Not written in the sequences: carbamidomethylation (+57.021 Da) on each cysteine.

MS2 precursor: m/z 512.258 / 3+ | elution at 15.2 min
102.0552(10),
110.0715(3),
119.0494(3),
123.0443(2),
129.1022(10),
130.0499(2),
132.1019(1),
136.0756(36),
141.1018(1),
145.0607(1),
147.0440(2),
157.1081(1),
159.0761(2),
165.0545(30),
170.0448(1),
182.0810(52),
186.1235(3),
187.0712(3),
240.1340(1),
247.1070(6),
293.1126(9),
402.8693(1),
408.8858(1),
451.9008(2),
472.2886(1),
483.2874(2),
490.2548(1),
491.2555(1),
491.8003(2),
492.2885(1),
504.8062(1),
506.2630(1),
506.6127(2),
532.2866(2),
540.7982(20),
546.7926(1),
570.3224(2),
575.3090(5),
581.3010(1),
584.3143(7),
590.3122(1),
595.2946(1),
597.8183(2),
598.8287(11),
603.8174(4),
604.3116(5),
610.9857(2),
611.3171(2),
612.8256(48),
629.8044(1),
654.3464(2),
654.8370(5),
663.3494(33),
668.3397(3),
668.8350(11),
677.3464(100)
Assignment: RINKPRAEDSGEY
Confidence: high, 90%
Mods: none
Molecular formula: C64H103N21O23
Theoretical neutral mass: 1533.7536 Da
Matched intensity: 69%
Bonds covered: 5 of 12
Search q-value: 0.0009
Protein match: Neuroplastin (NPTN, Q9Y639)
Location: 204-216
Taxon: Homo sapiens
Stretches of unproven order: R1-E8
Interpreted peaks:
imm E 102.0552
imm Y 136.0756
internal SG 145.0607
internal GE-CO 159.0761
y1 182.0810
internal GE 187.0712
y2-H2O 293.1126
b8^2 483.2874
b9-NH3^2 532.2866
b9^2 540.7982
b10-H2O^2 575.3090
b10^2 584.3143
b11-H2O^2 603.8174
b11-NH3^2 604.3116
b11^2 612.8256
b12-H2O^2 668.3397
b12-NH3^2 668.8350
b12^2 677.3464

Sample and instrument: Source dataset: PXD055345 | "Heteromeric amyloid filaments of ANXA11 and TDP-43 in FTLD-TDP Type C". Sample from Homo sapiens. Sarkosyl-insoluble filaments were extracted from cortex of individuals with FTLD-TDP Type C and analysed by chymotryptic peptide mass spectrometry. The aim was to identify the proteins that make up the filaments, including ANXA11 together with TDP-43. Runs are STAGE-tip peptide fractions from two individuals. Sample conditions: material: prefrontal cortex, sarkosyl-insoluble filament extract; clinical group: FTLD-TDP type C; extract: sarkosyl-insoluble, chymotrypsin digest; fraction: 1. Peptides were produced with chymotrypsin as the protease. Instrument: Q Exactive Plus, HCD.